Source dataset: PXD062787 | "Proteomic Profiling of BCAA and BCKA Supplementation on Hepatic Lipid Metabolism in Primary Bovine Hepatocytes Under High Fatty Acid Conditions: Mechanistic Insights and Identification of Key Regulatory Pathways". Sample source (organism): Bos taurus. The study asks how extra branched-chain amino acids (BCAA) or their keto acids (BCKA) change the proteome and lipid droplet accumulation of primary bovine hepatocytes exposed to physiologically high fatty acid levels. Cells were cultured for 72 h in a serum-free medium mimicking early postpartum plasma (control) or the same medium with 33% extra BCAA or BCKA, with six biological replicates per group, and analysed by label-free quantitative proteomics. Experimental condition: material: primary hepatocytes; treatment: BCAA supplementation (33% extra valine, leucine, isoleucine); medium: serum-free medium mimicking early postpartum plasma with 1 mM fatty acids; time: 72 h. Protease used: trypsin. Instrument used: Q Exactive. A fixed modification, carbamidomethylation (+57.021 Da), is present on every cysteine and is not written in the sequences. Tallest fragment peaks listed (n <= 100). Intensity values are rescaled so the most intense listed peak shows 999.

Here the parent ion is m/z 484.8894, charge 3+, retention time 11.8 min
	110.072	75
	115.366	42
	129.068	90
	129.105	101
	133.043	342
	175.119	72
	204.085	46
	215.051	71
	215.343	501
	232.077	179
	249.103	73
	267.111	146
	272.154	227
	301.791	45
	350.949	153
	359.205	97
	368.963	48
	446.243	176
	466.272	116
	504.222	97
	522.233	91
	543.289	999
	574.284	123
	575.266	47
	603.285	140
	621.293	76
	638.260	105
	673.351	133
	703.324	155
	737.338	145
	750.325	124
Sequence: EHPASVECPSSPR (confidence 0.99)
Chemical formula: C59H93N19O22S
Monoisotopic mass: 1451.6463 Da
Precursor error: +0.0 ppm
Bond coverage: 8 of 12
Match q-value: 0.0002
Protein: Ladinin 1 (LAD1, A0A3S5ZP82)
Observed mass: 1451.646 Da
Order not shown by the fragments: E1-H2, P3-S5, S11-P12
Peak identities:
* 175.119 = y1
* 359.205 = y3
* 446.243 = y4
* 543.289 = y5
* 703.324 = y6
* 267.111 = b2
* 522.233 = b5
* 621.293 = b6
* 504.222 = b9^2
* 249.103 = b2-H2O
* 603.285 = b6-H2O
* 110.072 = Imm-H
* 133.043 = Imm-C(cam)